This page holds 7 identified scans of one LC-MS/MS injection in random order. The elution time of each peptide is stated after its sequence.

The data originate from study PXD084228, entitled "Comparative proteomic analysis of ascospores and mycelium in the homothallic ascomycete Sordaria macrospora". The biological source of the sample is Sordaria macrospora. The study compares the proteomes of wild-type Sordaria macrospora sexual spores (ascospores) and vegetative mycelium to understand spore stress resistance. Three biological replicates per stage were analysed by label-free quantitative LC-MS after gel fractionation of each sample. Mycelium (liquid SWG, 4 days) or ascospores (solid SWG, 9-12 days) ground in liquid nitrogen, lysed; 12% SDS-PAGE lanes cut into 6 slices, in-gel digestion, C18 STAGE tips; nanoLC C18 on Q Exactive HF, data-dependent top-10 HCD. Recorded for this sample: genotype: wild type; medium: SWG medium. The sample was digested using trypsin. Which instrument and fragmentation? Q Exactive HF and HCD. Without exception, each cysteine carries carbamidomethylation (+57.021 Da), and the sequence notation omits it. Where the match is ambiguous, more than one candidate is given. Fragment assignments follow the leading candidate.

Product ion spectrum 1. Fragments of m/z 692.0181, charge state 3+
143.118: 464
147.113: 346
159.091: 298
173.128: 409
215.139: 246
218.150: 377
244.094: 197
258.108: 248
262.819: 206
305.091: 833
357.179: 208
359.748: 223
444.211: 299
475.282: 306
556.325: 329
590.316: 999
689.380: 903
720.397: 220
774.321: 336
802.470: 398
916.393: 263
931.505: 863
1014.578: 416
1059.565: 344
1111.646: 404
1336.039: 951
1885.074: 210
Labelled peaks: 147.113 (y1), 218.150 (y2), 244.094 (NE internal), 258.108 (QE internal), 444.211 (b4), 475.282 (y5), 590.316 (y6), 689.380 (y7), 774.321 (b7), 802.470 (y8), 916.393 (b9), 931.505 (y9), 1059.565 (y10)
Best hit: QTDVSNEAAVQELVDASVAK, probability 99%
RT (min): 57.2

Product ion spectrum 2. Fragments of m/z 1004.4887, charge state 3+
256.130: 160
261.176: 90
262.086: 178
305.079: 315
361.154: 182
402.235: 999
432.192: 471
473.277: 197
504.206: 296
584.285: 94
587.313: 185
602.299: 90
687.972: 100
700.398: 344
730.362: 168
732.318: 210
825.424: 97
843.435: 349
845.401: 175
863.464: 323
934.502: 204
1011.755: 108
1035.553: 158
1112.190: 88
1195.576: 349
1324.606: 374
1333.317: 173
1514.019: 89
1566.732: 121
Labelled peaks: 256.130 (APS internal), 262.086 (b2), 361.154 (b3), 402.235 (y4), 432.192 (b4), 473.277 (y5), 504.206 (PFGSD internal), 584.285 (b6-H2O), 587.313 (y6), 602.299 (b6), 700.398 (y7), 730.362 (b7), 825.424 (b8-H2O), 843.435 (b8), 863.464 (y8), 934.502 (y9), 1035.553 (y10), 1195.576 (y11), 1324.606 (y12), 1566.732 (y14)
Best hit: TCVAVAQLPFGSDVEIECTAYLNAPSAK, probability 99%
RT (min): 72.9

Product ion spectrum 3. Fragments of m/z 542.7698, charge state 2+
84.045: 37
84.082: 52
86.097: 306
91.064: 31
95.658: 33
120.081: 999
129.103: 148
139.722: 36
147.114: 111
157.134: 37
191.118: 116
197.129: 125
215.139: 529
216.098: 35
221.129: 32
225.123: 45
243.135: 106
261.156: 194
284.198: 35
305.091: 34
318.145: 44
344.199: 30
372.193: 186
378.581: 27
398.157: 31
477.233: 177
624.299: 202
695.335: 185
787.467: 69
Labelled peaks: 84.045 (imm E-H2O), 84.082 (imm K-NH3), 86.097 (imm L/I), 120.081 (imm F), 129.103 (y1-H2O), 147.114 (y1), 215.139 (a2), 225.123 (b2-H2O), 243.135 (b2), 261.156 (y2), 372.193 (b3-H2O), 477.233 (y4), 624.299 (y5), 695.335 (y6)
Best hit: ELFAFTDNK, probability 99%
RT (min): 41.2

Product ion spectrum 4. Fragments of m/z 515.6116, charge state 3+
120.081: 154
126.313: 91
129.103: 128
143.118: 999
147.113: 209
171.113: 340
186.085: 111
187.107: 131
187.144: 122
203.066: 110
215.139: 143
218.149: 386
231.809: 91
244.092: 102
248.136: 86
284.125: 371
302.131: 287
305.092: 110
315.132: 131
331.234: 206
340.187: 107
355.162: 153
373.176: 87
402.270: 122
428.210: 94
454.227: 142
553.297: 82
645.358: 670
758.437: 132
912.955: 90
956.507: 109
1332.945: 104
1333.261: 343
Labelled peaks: 129.103 (y1-H2O), 143.118 (a2), 147.113 (y1), 171.113 (b2), 186.085 (NA internal), 187.107 (SV internal), 187.144 (TI-CO internal), 203.066 (DS internal), 215.139 (TI internal), 218.149 (y2), 244.092 (EN internal), 315.132 (ENA internal), 331.234 (y3), 355.162 (b4-H2O), 373.176 (b4), 402.270 (y4), 454.227 (b5-H2O), 553.297 (b6-H2O), 645.358 (y6), 758.437 (y7), 956.507 (y9-H2O)
Best hit: AVDSVVDTIENALAK, probability 99%
RT (min): 70.7

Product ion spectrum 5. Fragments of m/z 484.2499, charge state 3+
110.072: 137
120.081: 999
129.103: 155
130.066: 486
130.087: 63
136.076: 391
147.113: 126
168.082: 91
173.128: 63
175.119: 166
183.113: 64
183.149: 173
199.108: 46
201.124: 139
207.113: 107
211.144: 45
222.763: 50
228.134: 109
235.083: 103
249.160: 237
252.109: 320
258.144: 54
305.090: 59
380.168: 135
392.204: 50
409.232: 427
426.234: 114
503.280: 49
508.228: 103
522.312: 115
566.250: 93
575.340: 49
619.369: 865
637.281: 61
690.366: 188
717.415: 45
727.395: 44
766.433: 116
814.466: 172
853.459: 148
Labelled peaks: 110.072 (imm H), 129.103 (y1-H2O), 130.066 (y2-NH3(2+)), 130.087 (y1-NH3), 147.113 (y1), 235.083 (b2-NH3), 252.109 (b2), 258.144 (y2-H2O), 380.168 (b3), 426.234 (PTLN internal), 503.280 (y4), 566.250 (b4), 637.281 (b5), 717.415 (y6), 814.466 (y7)
Best hit: NHQWAPTLNIEK, probability 90%
RT (min): 29.9

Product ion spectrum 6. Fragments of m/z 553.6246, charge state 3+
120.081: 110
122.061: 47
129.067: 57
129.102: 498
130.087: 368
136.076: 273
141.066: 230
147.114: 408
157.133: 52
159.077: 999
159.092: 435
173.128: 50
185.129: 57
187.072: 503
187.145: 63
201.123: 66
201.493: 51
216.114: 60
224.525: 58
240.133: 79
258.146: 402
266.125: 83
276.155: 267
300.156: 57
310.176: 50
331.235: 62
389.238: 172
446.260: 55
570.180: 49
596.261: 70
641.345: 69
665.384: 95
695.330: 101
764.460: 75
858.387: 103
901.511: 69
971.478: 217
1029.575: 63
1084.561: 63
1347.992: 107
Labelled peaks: 129.067 (GA internal), 129.102 (y1-H2O), 130.087 (y1-NH3), 136.076 (imm Y), 147.114 (y1), 157.133 (AL-CO internal), 159.077 (a2), 159.092 (imm W), 173.128 (LS-CO internal), 185.129 (AL internal), 187.072 (b2), 201.123 (LS internal), 258.146 (y2-H2O), 266.125 (GAH internal), 276.155 (y2), 300.156 (b3), 389.238 (y3), 665.384 (y5), 764.460 (y6), 901.511 (y7), 1029.575 (y9)
Best hit: DALSGWGAHVYIIEK, probability 99%
RT (min): 53.0

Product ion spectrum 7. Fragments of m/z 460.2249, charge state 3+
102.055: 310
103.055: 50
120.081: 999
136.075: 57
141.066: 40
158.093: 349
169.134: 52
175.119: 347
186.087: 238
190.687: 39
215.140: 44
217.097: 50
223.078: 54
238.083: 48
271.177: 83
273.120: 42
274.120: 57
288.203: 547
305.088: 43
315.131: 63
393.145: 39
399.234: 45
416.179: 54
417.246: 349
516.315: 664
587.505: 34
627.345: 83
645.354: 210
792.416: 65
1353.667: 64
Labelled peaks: 102.055 (imm E), 120.081 (imm F), 158.093 (a2), 175.119 (y1), 186.087 (b2), 271.177 (y2-NH3), 273.120 (TGN internal), 288.203 (y2), 315.131 (b3), 399.234 (y3-H2O), 416.179 (b4), 417.246 (y3), 516.315 (y4), 627.345 (y5-H2O), 645.354 (y5), 792.416 (y6)
Best hit: NAETGNFEVEIR, probability 99%
RT (min): 32.5